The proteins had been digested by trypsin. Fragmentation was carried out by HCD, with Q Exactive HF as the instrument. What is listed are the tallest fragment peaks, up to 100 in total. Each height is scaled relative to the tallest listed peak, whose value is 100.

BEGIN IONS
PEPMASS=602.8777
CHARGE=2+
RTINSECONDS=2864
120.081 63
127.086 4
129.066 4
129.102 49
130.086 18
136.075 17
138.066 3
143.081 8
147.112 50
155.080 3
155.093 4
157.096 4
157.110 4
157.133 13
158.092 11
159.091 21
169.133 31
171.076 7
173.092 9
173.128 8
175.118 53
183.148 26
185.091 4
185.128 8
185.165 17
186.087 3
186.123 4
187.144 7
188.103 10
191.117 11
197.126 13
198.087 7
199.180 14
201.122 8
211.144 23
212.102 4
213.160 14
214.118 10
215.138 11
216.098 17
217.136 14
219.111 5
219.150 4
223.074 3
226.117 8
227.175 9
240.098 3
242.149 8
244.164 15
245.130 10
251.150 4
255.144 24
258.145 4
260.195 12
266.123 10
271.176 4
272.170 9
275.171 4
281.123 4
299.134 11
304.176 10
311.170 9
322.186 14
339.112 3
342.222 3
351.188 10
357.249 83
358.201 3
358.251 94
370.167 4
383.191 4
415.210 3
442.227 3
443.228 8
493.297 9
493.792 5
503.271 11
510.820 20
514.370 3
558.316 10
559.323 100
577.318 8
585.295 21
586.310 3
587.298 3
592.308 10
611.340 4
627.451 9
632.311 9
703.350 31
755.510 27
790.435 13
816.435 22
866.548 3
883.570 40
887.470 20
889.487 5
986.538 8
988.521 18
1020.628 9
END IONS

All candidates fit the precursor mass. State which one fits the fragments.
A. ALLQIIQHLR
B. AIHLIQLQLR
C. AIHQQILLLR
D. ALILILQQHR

The answer is C. A count of matched b and y ions gives 4 for A, 6 for B, 9 for C and 4 for D.

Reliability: 99%
Assigned peaks:
  157.110 y1-H2O
  157.133 a2
  158.092 y1-NH3
  175.118 y1
  185.128 b2
  271.176 y2-NH3
  304.176 b3-H2O
  322.186 b3
  510.820 y8 2+
  514.370 y4
  627.451 y5
  755.510 y6
  866.548 y7-NH3
  883.570 y7
  1020.628 y8